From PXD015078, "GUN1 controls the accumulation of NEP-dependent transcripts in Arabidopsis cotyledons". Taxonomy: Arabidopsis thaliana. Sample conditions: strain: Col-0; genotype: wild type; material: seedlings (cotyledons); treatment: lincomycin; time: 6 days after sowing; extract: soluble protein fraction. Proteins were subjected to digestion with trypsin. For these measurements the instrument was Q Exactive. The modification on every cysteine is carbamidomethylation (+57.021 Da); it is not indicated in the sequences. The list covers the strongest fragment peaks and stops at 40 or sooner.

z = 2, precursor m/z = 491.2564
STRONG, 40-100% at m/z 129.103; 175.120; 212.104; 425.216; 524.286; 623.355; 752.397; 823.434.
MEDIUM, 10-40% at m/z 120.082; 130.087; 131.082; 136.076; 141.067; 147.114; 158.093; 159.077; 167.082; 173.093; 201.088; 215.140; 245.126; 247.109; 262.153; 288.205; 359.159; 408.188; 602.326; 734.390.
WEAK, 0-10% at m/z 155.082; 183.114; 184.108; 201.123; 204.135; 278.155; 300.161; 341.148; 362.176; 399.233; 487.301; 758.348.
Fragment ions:
ion	m/z
y1 +R	175.120
y2 +S	262.153
y3 +Y	425.216
y4 +V	524.286
y5 +V	623.355
y6 +E	752.397
y7 +A	823.434
b2 +GT	159.077
b4 +AE	359.159
y1-NH3	158.093
y2-NH3	245.126
y3-NH3	408.188
y6-H2O	734.390
b2-H2O	141.067
b3-H2O	212.104
b4-H2O	341.148
a2	131.082
int. TA-H2O	155.082
int. TA	173.093
int. AE	201.088
immonium Y	136.076
First choice: GTAEVVYSR
Est. probability: 0.99
Mass error: +5.6 ppm | Share of listed intensity explained: 73% | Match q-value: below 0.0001 | Measured neutral mass: 980.498 Da